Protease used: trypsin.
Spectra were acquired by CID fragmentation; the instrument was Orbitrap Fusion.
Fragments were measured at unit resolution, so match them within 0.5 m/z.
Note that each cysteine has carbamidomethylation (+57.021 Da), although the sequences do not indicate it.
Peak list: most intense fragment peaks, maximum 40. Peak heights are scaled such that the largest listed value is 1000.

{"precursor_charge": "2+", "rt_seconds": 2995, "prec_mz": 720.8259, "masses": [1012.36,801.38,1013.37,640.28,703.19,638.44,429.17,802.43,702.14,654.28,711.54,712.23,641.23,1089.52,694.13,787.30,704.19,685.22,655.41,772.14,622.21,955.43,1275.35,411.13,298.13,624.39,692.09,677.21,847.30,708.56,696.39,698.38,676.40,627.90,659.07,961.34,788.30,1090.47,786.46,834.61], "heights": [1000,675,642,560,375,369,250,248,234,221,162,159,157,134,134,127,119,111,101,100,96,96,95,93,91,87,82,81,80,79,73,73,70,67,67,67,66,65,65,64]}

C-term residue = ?
Phenylalanine (F)

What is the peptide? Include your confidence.
* EWIGPAFCQWF 99%

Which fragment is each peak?
298.13 (b2-H2O), 411.13 (b3-H2O), 429.17 (b3), 622.21 (y4-H2O), 640.28 (y4), 641.23 (y4 isotope), 654.28 (b6), 655.41 (b6 isotope), 787.30 (y5), 788.30 (y5 isotope), 801.38 (b7), 802.43 (b7 isotope), 955.43 (y7), 961.34 (b8), 1012.36 (y8), 1013.37 (y8 isotope), 1089.52 (b9), 1090.47 (b9 isotope)

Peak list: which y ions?
y4, y5, y7 and y8.